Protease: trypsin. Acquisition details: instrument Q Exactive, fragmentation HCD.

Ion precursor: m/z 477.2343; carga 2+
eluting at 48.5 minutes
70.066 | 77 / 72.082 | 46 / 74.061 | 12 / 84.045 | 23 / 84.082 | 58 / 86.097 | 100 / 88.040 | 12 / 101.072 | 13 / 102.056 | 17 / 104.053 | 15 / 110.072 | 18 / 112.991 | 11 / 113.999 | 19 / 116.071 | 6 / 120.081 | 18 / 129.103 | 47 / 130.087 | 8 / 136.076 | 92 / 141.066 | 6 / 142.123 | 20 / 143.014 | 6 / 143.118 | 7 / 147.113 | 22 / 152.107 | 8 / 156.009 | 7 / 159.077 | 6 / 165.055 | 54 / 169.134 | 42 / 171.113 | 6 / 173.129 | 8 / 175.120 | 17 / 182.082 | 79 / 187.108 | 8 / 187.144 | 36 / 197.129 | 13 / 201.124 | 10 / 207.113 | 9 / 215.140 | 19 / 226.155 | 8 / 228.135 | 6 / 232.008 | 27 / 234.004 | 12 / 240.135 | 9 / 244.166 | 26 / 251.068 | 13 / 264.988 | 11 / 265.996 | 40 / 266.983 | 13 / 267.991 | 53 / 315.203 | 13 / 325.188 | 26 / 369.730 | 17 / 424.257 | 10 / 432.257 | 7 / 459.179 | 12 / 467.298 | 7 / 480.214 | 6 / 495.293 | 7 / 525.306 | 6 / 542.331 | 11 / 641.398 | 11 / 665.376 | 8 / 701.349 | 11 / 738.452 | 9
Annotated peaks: 182.082 y1, 701.349 b6, 240.135 b2-NH3, 74.061 imm. T, 84.045 imm. Q-NH3, 84.082 imm. K-NH3, 86.097 imm. L/I, 88.040 imm. D, 101.072 imm. Q, 136.076 imm. Y
Likeliest peptide: KQTLDDAY
Chance of being right: 0.50
Neutral mass: 952.454 Da